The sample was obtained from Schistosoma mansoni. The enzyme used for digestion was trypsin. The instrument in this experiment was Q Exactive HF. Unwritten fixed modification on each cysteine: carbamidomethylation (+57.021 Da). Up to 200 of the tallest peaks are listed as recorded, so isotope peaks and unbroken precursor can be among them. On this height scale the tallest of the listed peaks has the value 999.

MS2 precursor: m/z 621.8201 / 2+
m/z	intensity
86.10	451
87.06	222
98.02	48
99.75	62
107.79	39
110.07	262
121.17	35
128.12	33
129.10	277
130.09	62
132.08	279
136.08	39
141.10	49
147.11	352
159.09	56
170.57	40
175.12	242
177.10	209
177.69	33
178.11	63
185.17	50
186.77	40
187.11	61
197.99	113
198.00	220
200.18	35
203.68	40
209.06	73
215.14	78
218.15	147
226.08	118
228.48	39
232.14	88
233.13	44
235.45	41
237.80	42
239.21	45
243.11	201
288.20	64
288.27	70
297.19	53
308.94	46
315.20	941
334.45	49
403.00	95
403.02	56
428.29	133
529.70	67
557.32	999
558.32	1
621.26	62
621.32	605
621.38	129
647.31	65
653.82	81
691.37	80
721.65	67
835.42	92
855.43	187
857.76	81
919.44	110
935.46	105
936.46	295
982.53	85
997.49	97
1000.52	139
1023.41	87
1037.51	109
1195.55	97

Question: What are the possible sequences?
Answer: NQTNDELLPAK
How sure: 99%

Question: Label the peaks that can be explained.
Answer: 86.10 (imm L/I), 87.06 (a1), 129.10 (y1-H2O), 130.09 (y1-NH3), 147.11 (y1), 218.15 (y2), 226.08 (b2-NH3), 243.11 (b2), 297.19 (y3-H2O), 315.20 (y3), 428.29 (y4), 1000.52 (y9)

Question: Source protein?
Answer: Ubiquitin-activating enzyme E1b, putative (A0A3Q0KSF4), residues 231 to 241 (not unique: other genes encoding it, 1).

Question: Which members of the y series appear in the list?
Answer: y1, y2, y3, y4 and y9.